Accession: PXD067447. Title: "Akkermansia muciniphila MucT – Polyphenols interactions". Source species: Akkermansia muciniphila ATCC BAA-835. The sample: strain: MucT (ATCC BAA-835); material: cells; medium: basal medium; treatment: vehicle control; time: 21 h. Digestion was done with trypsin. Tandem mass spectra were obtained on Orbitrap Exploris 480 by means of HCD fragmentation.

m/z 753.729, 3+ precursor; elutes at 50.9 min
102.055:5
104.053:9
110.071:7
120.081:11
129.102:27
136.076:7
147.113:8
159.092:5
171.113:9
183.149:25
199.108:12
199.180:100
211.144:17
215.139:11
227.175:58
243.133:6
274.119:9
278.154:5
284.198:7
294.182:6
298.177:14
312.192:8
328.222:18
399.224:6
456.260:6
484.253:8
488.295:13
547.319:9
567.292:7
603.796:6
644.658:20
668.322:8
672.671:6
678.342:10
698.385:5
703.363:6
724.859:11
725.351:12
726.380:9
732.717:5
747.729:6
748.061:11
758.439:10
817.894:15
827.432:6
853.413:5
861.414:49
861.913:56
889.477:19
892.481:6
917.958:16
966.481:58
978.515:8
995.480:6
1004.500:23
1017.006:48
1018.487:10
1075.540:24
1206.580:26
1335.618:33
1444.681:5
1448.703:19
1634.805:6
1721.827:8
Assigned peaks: 102.055 [E immonium] | 104.053 [M immonium] | 129.102 [y1-H2O] | 147.113 [y1] | 159.092 [W immonium] | 171.113 [int. TP-CO] | 183.149 [int. PI-CO] | 199.108 [int. TP] | 199.180 [a2] | 211.144 [int. PI] | 215.139 [int. IT] | 227.175 [b2] | 243.133 [int. LE] | 274.119 [int. SW] | 278.154 [y2] | 294.182 [int. ITP-H2O] | 298.177 [int. PIS] | 312.192 [int. ITP] | 328.222 [b3] | 399.224 [int. TPIS] | 484.253 [int. PISW] | 488.295 [y4] | 603.796 [y10²⁺] | 644.658 [y16³⁺] | 668.322 [y11²⁺] | 678.342 [y17³⁺] | 724.859 [y12²⁺] | 726.380 [int. PISWLE] | 747.729 [p-H2O³⁺] | 748.061 [p-NH3³⁺] | 758.439 [y6] | 817.894 [y13²⁺] | 861.414 [y14²⁺] | 861.913 [y14²⁺ isotope] | 889.477 [y7] | 917.958 [y15²⁺] | 966.481 [y16²⁺] | 1004.500 [y8] | 1017.006 [y17²⁺] | 1075.540 [y9] | 1206.580 [y10] | 1335.618 [y11] | 1448.703 [y12] | 1634.805 [y13] | 1721.827 [y14]
Peptide matches: {"IITPISWLEMADMNRPLMK": "secure"}
PTMs: none
Explained intensity: 87%
Bonds covered: 15 of 18
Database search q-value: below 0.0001
Neutral mass: 2258.165 Da
Order taken from the database: N14-R15, P16-L17